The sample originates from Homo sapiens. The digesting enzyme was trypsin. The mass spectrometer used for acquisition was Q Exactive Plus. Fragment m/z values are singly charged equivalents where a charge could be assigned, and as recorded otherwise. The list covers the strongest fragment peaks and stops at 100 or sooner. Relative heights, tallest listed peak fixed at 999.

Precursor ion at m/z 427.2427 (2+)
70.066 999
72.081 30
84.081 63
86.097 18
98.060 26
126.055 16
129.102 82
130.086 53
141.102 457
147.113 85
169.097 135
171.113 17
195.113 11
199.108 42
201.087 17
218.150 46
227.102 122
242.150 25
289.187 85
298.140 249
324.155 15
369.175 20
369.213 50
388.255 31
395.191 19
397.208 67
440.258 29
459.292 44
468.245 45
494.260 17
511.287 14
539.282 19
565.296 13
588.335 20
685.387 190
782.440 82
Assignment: APPEAVAAK [very high, 99%]
Mods: none
Molecular formula: C38H64N10O12
Theoretical neutral mass: 852.4705 Da
Mass error: +0.4 ppm
Share of listed intensity explained: 95%
Species: Homo sapiens
Residues whose order the peaks leave open: none
Annotated peaks: 147.113 is y1; 218.150 is y2; 289.187 is y3; 388.255 is y4; 459.292 is y5; 588.335 is y6; 685.387 is y7; 782.440 is y8; 169.097 is b2; 395.191 is b4; 565.296 is b6; 129.102 is y1-H2O; 130.086 is y1-NH3; 141.102 is a2; 171.113 is internal-AV; 195.113 is internal-PP; 199.108 is internal-PE-CO; 201.087 is internal-EA; 227.102 is internal-PE; 242.150 is internal-AVA; 298.140 is internal-PEA; 324.155 is internal-PPE; 397.208 is internal-PEAV; 468.245 is internal-PEAVA; 494.260 is internal-PPEAV; 539.282 is internal-PEAVAA; 70.066 is imm(P); 72.081 is imm(V); 84.081 is imm(K-NH3)